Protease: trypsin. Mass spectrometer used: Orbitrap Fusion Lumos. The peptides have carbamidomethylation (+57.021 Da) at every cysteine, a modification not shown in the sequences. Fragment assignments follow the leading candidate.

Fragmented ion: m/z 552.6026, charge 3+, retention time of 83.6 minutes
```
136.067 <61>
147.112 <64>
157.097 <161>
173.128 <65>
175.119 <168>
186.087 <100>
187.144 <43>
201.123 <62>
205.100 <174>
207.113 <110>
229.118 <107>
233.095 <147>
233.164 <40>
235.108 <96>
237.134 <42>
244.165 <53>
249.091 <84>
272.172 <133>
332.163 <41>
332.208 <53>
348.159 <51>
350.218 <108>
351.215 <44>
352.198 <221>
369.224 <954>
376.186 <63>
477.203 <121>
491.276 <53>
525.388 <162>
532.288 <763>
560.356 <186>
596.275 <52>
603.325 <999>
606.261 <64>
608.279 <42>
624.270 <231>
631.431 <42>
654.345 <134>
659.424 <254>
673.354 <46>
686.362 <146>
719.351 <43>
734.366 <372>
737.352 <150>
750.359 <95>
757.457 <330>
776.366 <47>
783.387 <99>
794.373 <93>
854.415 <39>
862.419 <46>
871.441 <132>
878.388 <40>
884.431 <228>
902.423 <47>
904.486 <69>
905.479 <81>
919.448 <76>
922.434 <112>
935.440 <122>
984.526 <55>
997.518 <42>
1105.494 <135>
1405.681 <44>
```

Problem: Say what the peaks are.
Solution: 175.12 y1 +R, 272.17 y2 +P, 369.22 y3 +P, 532.29 y4 +Y, 603.33 y5 +A, 734.37 y6 +M, 862.42 y7 +Q, 919.45 y8 +G, 249.09 b2 +TM(ox), 348.16 b3 +V, 477.20 b4 +E, 624.27 b5 +F, 737.35 b6 +L, 794.37 b7 +G, 922.43 b8 +Q, 351.22 y3-H2O, 352.20 y3-NH3, 902.42 y8-NH3, 606.26 b5-H2O, 673.35 b6-CH4SO, 719.35 b6-H2O, 776.37 b7-H2O, 596.28 a5, 186.09 int. GQ, 201.12 int. VE-CO, 207.11 int. AY-CO, 229.12 int. VE, 235.11 int. AY, 332.16 int. AYP, 376.19 int. VEF

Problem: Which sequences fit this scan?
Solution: TM(ox)VEFLGQMAYPPR
Estimated probability: 99%
Probably co-isolated: HVLPLVITEYSSVAK/3 at m/z 552.65, with 147.11 y1, 237.13 b2, 350.22 b3, 560.36 b5, 654.35 y6, 659.42 b6, 783.39 y7, 884.43 y8, 997.52 y9